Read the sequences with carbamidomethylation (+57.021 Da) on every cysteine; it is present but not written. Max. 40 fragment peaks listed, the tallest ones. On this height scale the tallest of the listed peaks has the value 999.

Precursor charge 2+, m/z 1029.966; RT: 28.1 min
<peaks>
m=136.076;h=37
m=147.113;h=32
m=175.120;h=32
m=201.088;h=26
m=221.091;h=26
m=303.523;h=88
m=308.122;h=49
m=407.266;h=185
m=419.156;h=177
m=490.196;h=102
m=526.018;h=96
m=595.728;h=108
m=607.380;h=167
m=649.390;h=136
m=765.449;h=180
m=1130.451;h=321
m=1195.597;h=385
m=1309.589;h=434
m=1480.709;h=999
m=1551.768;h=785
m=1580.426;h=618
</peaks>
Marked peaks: y1 +K 147.113; y3 +FI 407.266; y5 +TV 607.380; y7 +GT 765.449; y11 1195.597; y15 1480.709; b4-H2O 419.156; b5-H2O 490.196; int. YG 221.091; immonium Y 136.076
Assignment: ESYGAAGNGGGDEEGTTVFIK (confidence 0.90)
PTMs: none; Chemical formula: C87H131N23O35; Theoretical neutral mass: 2057.9178 Da; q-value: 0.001; Residues whose order the peaks leave open: E1-A6, G7-G10, G11-E14, G15-T16, T17-V18, F19-I20

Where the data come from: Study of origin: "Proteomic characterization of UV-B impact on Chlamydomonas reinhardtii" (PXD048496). The origin of the sample is Chlamydomonas reinhardtii. The sample: material: cells, membrane-enriched pellet; treatment: UV-B; time: 16 h; medium: High Salt Medium. The digest was prepared with trypsin. Recorded on Q Exactive HF.